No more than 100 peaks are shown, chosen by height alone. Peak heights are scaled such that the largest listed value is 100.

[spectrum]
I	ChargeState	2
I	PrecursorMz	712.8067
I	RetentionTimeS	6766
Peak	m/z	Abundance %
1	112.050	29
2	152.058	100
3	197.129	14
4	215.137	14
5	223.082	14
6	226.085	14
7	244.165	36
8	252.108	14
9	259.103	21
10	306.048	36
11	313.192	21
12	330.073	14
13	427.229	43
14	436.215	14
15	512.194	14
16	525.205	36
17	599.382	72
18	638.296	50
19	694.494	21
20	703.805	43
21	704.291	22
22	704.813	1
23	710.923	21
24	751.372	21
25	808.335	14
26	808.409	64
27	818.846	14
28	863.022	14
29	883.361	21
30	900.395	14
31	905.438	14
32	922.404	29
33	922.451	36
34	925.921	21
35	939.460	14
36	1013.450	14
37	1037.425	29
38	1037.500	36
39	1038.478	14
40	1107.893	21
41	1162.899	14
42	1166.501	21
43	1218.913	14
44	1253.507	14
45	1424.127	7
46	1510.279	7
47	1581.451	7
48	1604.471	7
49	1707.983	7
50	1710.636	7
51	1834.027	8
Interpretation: GNSEDNGLINS[+79.9663]PK [99%]
PTMs: phosphorylation on S11; Precursor error: +0.6 ppm; Matched intensity: 38%; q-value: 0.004; Residues whose order the peaks leave open: G1-S3, E4-D5, N10-S11, P12-K13
What each peak is: 244.165 -> y2, 259.103 -> b3, 313.192 -> y3-98, 427.229 -> y4-98, 525.205 -> y4, 638.296 -> y5, 703.805 -> precursor-18^2, 704.291 -> precursor-17^2, 751.372 -> y6, 808.409 -> y7, 883.361 -> b9-17, 900.395 -> b9, 922.451 -> y8, 1166.501 -> y10

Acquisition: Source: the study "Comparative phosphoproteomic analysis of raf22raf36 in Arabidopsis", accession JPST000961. In terms of species, the sample is from Arabidopsis thaliana. Enzyme used for proteolysis: trypsin. The mass spectrometer used for acquisition was TripleTOF 5600.